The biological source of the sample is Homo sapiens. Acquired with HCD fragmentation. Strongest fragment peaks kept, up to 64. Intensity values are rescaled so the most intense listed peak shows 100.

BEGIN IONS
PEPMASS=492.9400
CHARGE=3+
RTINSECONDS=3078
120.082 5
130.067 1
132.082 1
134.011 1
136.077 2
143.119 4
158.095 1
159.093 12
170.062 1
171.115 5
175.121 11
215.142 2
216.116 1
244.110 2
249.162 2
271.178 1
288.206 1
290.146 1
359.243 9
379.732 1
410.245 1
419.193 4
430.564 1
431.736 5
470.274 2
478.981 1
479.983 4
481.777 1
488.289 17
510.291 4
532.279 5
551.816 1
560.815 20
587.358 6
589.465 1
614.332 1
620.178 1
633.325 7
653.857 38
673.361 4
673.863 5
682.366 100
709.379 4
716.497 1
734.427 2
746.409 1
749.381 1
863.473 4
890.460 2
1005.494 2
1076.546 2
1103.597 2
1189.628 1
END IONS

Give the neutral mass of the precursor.
Multiplying (m/z − 1.00728) by 3 gives a neutral mass of 1475.798 Da.

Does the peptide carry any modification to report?
No modifications to list.

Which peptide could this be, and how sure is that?
LGWTREFVEALR
Reliability: very strong

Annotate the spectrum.
immonium F = 120.082, a(2) = 143.119, y(1)-NH3 = 158.095, immonium W = 159.093, b(2) = 171.115, y(1) = 175.121, int GW-CO = 216.116, int GW = 244.110, y(2)-NH3 = 271.178, y(2) = 288.206, y(3) = 359.243, y(4)-H2O = 470.274, y(4) = 488.289, y(8)²⁺ = 510.291, y(9)²⁺ = 560.815, y(5) = 587.358, y(10)²⁺ = 653.857, y(11)-H2O²⁺ = 673.361, y(11)-H2O²⁺+i = 673.863, y(11)²⁺ = 682.366, y(6) = 734.427, y(7) = 863.473, b(7) = 890.460, y(9)-NH3 = 1103.597